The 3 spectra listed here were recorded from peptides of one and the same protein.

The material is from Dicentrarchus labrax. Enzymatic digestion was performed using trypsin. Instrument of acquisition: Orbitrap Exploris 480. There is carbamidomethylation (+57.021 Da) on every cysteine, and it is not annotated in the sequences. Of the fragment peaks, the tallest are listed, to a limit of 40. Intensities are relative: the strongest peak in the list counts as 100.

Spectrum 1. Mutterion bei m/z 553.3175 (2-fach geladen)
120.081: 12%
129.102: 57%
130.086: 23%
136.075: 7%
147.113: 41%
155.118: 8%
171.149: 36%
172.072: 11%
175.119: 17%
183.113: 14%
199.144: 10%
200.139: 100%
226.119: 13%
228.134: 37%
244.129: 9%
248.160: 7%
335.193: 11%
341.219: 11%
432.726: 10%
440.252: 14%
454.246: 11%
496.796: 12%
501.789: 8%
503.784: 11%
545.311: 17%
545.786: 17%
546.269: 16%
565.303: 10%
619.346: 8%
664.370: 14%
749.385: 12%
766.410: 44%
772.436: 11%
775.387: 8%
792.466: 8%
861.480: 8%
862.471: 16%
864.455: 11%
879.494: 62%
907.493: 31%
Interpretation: VVDKVMTSVK 99%
Interpreted peaks:
mz,ion
147.11,y1
565.30,y5
664.37,y6
792.47,y7
907.49,y8
454.25,y8(2+)
503.78,y9(2+)
199.14,b2
129.10,y1-H2O
130.09,y1-NH3
171.15,a2

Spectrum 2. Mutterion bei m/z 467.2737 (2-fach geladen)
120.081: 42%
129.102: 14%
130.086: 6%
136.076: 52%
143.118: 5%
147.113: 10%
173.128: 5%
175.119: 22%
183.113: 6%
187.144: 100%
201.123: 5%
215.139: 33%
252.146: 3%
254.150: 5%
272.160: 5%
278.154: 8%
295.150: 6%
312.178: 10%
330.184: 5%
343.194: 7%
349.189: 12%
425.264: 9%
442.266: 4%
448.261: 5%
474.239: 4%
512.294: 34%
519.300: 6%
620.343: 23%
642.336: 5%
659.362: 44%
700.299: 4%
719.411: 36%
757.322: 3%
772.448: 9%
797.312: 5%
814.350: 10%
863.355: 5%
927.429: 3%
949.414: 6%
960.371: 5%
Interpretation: TLVTAVAMK 99%
Interpreted peaks:
mz,ion
147.11,y1
278.15,y2
349.19,y3
448.26,y4
519.30,y5
620.34,y6
719.41,y7
215.14,b2
129.10,y1-H2O
130.09,y1-NH3
187.14,a2
173.13,int. VT-CO
183.11,int. VT-H2O
201.12,int. VT
254.15,int. VTA-H2O
272.16,int. VTA
343.19,int. TAVA

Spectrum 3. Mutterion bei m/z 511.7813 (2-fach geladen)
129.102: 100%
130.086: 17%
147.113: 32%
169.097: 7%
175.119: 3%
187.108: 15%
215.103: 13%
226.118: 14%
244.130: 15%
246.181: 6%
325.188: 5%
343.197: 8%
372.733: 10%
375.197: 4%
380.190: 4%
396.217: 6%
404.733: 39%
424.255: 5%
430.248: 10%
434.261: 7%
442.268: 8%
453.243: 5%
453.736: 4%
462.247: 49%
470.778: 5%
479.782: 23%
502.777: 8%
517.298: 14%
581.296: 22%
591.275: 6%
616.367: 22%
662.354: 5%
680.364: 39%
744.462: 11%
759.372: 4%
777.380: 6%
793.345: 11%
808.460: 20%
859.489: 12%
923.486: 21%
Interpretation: VDKVM(ox)TSVK 99%
Interpreted peaks:
mz,ion
147.11,y1
246.18,y2
434.26,y4
581.30,y5
680.36,y6
808.46,y7
404.73,y7(2+)
923.49,y8
462.25,y8(2+)
215.10,b2
343.20,b3
442.27,b4
777.38,b7
129.10,y1-H2O
130.09,y1-NH3
517.30,y5-CH4SO
616.37,y6-CH4SO
662.35,y6-H2O
744.46,y7-CH4SO
372.73,y7-CH4SO(2+)
396.22,y7-NH3(2+)
859.49,y8-CH4SO
430.25,y8-CH4SO(2+)
453.24,y8-H2O(2+)
453.74,y8-NH3(2+)
325.19,b3-H2O
424.26,b4-H2O
759.37,b7-H2O
380.19,b7-H2O(2+)
187.11,a2
479.78,precursor-CH4SO(2+)
502.78,precursor-H2O(2+)
244.13,int. DK

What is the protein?
Complement component C9 (A0A8C4F532).

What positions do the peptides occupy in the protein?
VVDKVMTSVK (473-482), VDKVMTSVK (474-482), TLVTAVAMK (485-493).

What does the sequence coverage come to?
3% coverage, from 19 of 654 residues.